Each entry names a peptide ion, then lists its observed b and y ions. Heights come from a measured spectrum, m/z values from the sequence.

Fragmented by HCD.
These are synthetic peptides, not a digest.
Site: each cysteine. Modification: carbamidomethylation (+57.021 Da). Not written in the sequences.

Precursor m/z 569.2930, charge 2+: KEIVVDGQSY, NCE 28
269.113,1.00(y2) 182.081,0.88(y1) 869.473,0.83(b8)
569.366,0.66(b5) 470.297,0.46(b4) 956.505,0.45(b9)
684.393,0.33(b6) 371.229,0.25(b3) 741.414,0.12(b7)
258.145,0.11(b2) 478.756,0.09(b9^2) 668.289,0.09(y6)
569.220,0.07(y5) 767.357,0.04(y7) 397.172,0.03(y3)
454.193,0.02(y4) 342.700,0.01(b6^2)

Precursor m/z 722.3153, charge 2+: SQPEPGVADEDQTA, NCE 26
1002.437,1.00(y10) 216.098,0.74(b2) 695.336,0.49(b7)
191.103,0.38(y2) 442.193,0.37(b4) 749.295,0.23(y7)
1253.528,0.19(b12) 766.373,0.15(b8) 1228.533,0.14(y12)
678.258,0.08(y6) 1010.443,0.06(b10) 563.231,0.06(y5)
319.161,0.05(y3) 434.188,0.03(y4) 313.151,0.03(b3)
1125.469,0.03(b11)

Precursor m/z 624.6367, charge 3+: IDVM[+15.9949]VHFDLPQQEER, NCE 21
393.691,1.00(y6^2) 822.396,0.78(y13^2) 879.909,0.77(y14^2)
786.374,0.40(y6) 229.118,0.39(b2) 1086.529,0.27(b9)
772.862,0.21(y12^2) 561.263,0.18(y4) 543.768,0.17(b9^2)
487.226,0.14(b8^2) 689.321,0.12(y5) 973.445,0.11(b8)
649.810,0.08(y10^2) 699.344,0.08(y11^2) 450.233,0.08(y7^2)
433.204,0.08(y3) 656.324,0.07(b11^2) 592.294,0.05(b10^2)
304.162,0.05(y2) 328.187,0.04(b3) 720.353,0.04(b12^2)
711.349,0.04(b6) 899.458,0.03(y7) 858.418,0.03(b7)
581.280,0.03(y9^2) 475.222,0.03(b4) 429.713,0.03(b7^2)
175.119,0.02(y1) 784.874,0.02(b13^2) 574.291,0.02(b5)
1014.485,0.02(y8) 1161.553,0.02(y9) 356.178,0.02(b6^2)
281.135,0.01(y4^2) 1311.640,0.01(b11) 1298.612,0.01(y10)
849.396,0.01(b14^2)

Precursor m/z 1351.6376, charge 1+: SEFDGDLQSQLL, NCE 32
651.226,1.00(b6) 217.082,0.53(b2) 764.310,0.50(b7)
364.150,0.31(b3) 479.177,0.30(b4) 979.400,0.26(b9)
892.368,0.25(b8) 536.199,0.20(b5) 1220.543,0.09(b11)
1107.459,0.08(b10) 373.245,0.08(y3) 245.186,0.08(y2)
132.102,0.06(y1)

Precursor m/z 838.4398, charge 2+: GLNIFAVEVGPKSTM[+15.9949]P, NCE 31
285.156,1.00(b3) 733.355,0.89(y7) 961.466,0.48(y9)
676.333,0.46(y6) 1131.571,0.46(y11) 398.240,0.39(b4)
1278.640,0.39(y12) 1060.534,0.38(y10) 832.423,0.38(y8)
616.345,0.26(b6) 263.106,0.20(y2) 171.113,0.19(b2)
715.414,0.19(b7) 545.308,0.17(b5) 844.456,0.16(b8)
116.071,0.15(y1) 1391.724,0.05(y13) 579.281,0.03(y5)
1000.546,0.03(b10) 1413.774,0.03(b14) 451.186,0.02(y4)
1560.809,0.02(b15)

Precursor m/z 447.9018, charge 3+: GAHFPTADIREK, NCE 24
273.174,1.00(y4^2) 538.790,0.53(y9^2) 465.256,0.50(y8^2)
266.125,0.42(b3) 413.193,0.31(b4) 607.320,0.23(y10^2)
660.367,0.21(y5) 797.358,0.20(b8) 545.341,0.19(y4)
731.405,0.16(y6) 147.113,0.12(y1) 330.687,0.10(y5^2)
366.206,0.10(y6^2) 832.452,0.09(y7) 611.294,0.08(b6)
598.296,0.07(b11^2) 682.331,0.06(b7) 416.730,0.06(y7^2)
341.669,0.06(b7^2) 129.066,0.05(b2)

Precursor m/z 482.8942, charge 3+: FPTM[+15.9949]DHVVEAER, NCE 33
603.310,1.00(y5) 601.777,0.59(y10^2) 504.241,0.46(y4)
650.304,0.35(y11^2) 702.378,0.35(y6) 375.199,0.23(y3)
175.119,0.20(y1) 551.253,0.17(y9^2) 839.437,0.17(y7)
745.297,0.16(b6) 420.222,0.15(y7^2) 954.464,0.12(y8)
373.152,0.10(b6^2) 477.736,0.09(y8^2) 245.128,0.06(b2)
304.162,0.03(y2) 572.261,0.03(b10^2) 1101.499,0.02(y9)
302.158,0.01(y5^2) 422.687,0.01(b7^2) 1202.547,0.01(y10)
844.366,0.01(b7)

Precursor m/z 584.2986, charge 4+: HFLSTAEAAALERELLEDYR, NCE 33
338.182,1.00(y2) 703.867,0.64(y11^2) 739.386,0.54(y12^2)
668.349,0.38(y10^2) 774.904,0.37(y13^2) 786.378,0.35(b7)
657.336,0.24(b6) 839.426,0.21(y14^2) 611.807,0.17(y9^2)
285.135,0.16(b2) 857.415,0.13(b8) 586.298,0.13(b5)
429.211,0.12(b8^2) 582.252,0.11(y4) 695.336,0.10(y5)
175.119,0.10(y1) 393.693,0.09(b7^2) 398.219,0.09(b3)
999.489,0.07(b10) 453.209,0.06(y3) 763.884,0.06(b14^2)
485.251,0.05(b4) 547.285,0.05(y8^2) 547.286,0.05(b15^3)
820.426,0.04(b15^2) 464.730,0.04(b9^2) 808.420,0.03(y6)
937.463,0.02(y7) 874.944,0.02(y15^2) 621.312,0.02(b12^2)
928.452,0.02(b9) 329.171,0.01(b6^2)

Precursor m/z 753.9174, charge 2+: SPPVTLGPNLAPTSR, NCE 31
912.490,1.00(y9) 1322.743,0.70(y13) 1126.621,0.47(y11)
855.468,0.46(y8) 710.401,0.46(y14^2) 185.092,0.35(b2)
1025.574,0.34(y10) 282.145,0.23(b3) 460.251,0.21(y4)
381.213,0.15(b4) 595.345,0.12(b6) 1225.690,0.12(y12)
531.289,0.11(y5) 482.261,0.10(b5) 661.875,0.09(y13^2)
652.366,0.08(b7) 363.199,0.04(y3) 644.373,0.04(y6)
175.119,0.03(y1) 1047.583,0.02(b11) 428.238,0.01(y8^2)
758.416,0.01(y7) 976.546,0.01(b10) 262.151,0.01(y2)
456.749,0.01(y9^2) 563.814,0.01(y11^2)

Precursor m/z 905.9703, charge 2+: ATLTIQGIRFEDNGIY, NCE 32
387.224,1.00(b4) 1183.574,0.64(y10) 1311.633,0.59(y11)
1516.775,0.53(b14) 182.081,0.47(y1) 173.092,0.47(b2)
1345.711,0.32(b12) 1013.469,0.30(y8) 1424.717,0.25(y12)
295.165,0.24(y2) 954.573,0.24(b9) 1230.684,0.19(b11)
758.891,0.19(b14^2) 286.176,0.19(b3) 1525.765,0.16(y13)
500.308,0.15(b5) 673.359,0.11(b12^2) 1459.754,0.10(b13)
1126.553,0.09(y9) 1101.641,0.08(b10) 685.388,0.06(b7)
628.366,0.06(b6) 1629.859,0.04(b15) 1638.849,0.03(y14)
798.472,0.02(b8) 477.790,0.02(b9^2)

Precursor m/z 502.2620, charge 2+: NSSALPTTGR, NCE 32
531.289,1.00(y5) 802.442,0.32(y8) 715.410,0.23(y7)
202.082,0.22(b2) 644.373,0.22(y6) 175.119,0.16(y1)
360.151,0.09(b4) 266.148,0.08(y5^2) 333.188,0.04(y3)
289.114,0.03(b3) 434.236,0.03(y4)